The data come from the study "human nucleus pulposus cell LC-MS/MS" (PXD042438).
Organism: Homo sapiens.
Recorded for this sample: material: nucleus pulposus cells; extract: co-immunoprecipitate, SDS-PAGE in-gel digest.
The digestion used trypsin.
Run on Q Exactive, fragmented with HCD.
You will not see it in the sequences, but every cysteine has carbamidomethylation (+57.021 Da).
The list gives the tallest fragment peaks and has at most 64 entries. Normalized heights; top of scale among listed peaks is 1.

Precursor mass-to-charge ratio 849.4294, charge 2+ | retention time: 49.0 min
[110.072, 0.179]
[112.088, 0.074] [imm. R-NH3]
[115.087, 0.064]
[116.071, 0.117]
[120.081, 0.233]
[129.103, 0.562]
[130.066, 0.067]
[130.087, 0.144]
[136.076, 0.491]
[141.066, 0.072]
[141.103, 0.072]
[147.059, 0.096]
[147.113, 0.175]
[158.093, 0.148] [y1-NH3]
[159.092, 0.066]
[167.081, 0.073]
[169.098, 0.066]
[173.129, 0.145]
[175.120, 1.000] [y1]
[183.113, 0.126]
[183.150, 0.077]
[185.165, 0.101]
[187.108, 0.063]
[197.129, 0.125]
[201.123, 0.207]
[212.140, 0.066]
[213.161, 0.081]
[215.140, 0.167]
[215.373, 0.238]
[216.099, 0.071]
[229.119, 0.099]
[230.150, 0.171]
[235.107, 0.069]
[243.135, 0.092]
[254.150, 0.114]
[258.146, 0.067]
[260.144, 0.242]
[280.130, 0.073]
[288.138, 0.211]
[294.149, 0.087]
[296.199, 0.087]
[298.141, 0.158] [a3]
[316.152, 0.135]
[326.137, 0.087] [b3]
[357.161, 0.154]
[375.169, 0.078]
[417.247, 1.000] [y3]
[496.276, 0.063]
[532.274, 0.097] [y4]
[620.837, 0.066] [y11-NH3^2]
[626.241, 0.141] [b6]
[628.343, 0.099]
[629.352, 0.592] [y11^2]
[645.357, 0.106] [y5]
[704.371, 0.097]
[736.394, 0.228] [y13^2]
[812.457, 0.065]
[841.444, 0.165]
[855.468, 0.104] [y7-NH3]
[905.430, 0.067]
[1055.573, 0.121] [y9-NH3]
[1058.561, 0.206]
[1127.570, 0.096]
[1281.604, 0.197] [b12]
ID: (pyro)-QDVDNASLARLDLER
Estimated probability: 99%
Other possibilities: none close
PTMs: cyclisation to pyroglutamate on the N-terminus
Elemental formula: C70H116N22O27
Monoisotopic mass: 1696.8380 Da
Error: +3.7 ppm
Neutral mass: 1696.844 Da